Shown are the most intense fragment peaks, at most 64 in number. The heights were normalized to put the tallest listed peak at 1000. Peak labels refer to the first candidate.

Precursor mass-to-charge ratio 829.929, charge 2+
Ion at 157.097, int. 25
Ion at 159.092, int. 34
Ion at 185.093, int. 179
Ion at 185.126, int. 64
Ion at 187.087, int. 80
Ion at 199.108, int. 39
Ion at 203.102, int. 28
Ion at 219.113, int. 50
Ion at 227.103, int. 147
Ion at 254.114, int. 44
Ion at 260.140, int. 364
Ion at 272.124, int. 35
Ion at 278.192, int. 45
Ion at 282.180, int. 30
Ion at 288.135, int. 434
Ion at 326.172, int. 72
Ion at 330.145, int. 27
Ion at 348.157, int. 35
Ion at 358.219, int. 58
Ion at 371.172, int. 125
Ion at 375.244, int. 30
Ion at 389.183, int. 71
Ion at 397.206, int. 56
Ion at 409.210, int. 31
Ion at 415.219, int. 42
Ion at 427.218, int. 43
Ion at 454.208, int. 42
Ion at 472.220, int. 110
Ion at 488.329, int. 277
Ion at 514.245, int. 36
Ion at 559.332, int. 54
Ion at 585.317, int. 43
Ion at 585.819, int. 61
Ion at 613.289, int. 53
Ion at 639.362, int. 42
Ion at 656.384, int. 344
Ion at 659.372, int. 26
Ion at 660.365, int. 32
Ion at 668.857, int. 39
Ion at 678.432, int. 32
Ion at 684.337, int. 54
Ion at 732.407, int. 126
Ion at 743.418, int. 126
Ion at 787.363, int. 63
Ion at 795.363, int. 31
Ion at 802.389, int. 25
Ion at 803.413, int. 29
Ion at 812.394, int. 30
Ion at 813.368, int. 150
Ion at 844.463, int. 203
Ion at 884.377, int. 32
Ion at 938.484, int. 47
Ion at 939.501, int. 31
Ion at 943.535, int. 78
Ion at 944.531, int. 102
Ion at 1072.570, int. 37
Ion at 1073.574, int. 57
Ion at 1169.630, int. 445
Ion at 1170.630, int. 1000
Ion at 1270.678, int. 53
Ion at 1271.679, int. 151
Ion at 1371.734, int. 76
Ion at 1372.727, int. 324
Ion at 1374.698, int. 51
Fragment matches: 278.192: y2; 559.332: y5; 656.384: y6; 743.418: y7; 844.463: y8; 943.535: y9; 1072.570: y10; 1169.630: y11; 585.317: y11²⁺; 1270.678: y12; 1371.734: y13; 288.135: b2; 389.183: b3; 639.362: y6-NH3; 371.172: b3-H2O; 472.220: b4-H2O; 260.140: a2; 157.097: internal SP-CO; 185.093: internal SP; 199.108: internal TP; 203.102: internal TT; 227.103: internal PE; 326.172: internal PEV; 427.218: internal TPEV; 159.092: Imm-W; 585.819: y11²⁺ iso1
Hits: {"TWTTPEVTSPPPSPR[Label:13C(6)]": 0.98}
Molecular formula: C68[13C]6H113N19O24
Theoretical neutral mass: 1657.8407 Da
Share of listed intensity explained: 49%
Bond coverage: 10 of 14
From protein: Rab9 effector protein with kelch motifs (RABEPK, Q7Z6M1)
Location: 125-139

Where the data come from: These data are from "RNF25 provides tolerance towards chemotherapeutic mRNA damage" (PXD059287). Sample: Homo sapiens. Recorded for this sample: strain: HAP1; material: cells; dose: 5 µM; time: 4 hours; extract: diGly (ubiquitin remnant) peptide enrichment. Proteolysis: trypsin. Which instrument and fragmentation? Q Exactive Plus and HCD.